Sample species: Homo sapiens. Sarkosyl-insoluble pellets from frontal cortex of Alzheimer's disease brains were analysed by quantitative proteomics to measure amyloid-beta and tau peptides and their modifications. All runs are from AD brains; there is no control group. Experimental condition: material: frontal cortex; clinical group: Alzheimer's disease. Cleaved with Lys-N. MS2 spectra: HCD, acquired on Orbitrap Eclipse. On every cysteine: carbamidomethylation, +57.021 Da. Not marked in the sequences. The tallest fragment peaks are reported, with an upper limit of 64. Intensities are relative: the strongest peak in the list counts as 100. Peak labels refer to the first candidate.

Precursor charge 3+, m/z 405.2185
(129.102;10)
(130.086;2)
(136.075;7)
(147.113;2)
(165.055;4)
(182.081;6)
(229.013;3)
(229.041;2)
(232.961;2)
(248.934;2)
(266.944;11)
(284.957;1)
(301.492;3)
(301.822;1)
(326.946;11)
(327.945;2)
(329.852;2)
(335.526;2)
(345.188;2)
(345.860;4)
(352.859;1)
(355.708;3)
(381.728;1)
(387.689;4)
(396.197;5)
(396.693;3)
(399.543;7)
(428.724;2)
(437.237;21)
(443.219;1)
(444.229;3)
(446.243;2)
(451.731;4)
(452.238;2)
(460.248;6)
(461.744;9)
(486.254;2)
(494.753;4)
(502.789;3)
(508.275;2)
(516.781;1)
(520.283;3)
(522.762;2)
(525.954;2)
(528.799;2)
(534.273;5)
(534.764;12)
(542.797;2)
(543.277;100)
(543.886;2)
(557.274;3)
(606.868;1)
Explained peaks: y1 at 182.08, y6++ at 437.24, y7++ at 494.75, y8++ at 543.28, b7++ at 460.25, b8++ at 516.78, y6-NH3++ at 428.72, y8-H2O++ at 534.27, y8-NH3++ at 534.76, b7-NH3++ at 451.73, b8-NH3++ at 508.28, prec-NH3+++ at 399.54, Imm-Y at 136.08
Hits:
  KPDRRHELY (prob. 99%)
Modifications: none | Precursor error: -2.2 ppm | From protein: Secernin-1 (SCRN1, Q12765) | Taxon: Homo sapiens